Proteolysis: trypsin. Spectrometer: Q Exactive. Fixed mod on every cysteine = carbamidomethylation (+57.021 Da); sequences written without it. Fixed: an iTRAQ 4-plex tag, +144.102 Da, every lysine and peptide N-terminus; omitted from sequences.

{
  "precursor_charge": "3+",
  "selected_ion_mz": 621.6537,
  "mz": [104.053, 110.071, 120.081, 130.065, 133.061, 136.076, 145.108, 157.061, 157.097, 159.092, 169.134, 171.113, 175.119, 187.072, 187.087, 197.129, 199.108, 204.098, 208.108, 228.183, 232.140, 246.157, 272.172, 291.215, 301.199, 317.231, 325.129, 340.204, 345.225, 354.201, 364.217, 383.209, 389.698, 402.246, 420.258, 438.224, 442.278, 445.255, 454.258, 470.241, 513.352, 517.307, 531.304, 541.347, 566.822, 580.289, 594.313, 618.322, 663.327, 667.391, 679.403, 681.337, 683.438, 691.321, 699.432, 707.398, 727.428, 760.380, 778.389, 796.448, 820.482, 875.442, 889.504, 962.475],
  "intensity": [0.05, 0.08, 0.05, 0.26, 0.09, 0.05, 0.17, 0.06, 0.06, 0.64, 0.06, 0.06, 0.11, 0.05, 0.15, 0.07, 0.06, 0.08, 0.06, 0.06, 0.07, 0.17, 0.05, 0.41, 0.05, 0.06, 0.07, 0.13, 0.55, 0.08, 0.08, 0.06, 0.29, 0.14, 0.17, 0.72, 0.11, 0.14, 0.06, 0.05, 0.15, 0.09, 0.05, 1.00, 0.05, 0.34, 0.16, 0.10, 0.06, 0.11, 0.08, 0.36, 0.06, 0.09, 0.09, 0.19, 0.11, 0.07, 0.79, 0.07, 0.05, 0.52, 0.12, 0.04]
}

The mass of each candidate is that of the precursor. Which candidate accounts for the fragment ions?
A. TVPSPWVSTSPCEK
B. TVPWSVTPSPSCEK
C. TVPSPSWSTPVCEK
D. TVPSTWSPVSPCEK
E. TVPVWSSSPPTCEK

TVPVWSSSPPTCEK, listed as E.

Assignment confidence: 99%
What each peak is: 145.108 tag ion, 159.092 imm. W, 169.134 internal-VP-CO, 171.113 internal-PT-CO, 197.129 internal-VP, 199.108 internal-PT, 246.157 b1, 291.215 y1, 317.231 a2, 345.225 b2, 383.209 internal-PVW, 389.698 y5++, 402.246 y2-H2O, 420.258 y2, 438.224 y6++, 442.278 b3, 470.241 internal-PVWS, 513.352 a4, 541.347 b4, 580.289 y3, 663.327 y4-H2O, 681.337 y4, 699.432 a5, 727.428 b5, 760.380 y5-H2O, 778.389 y5, 796.448 b6-H2O, 875.442 y6, 962.475 y7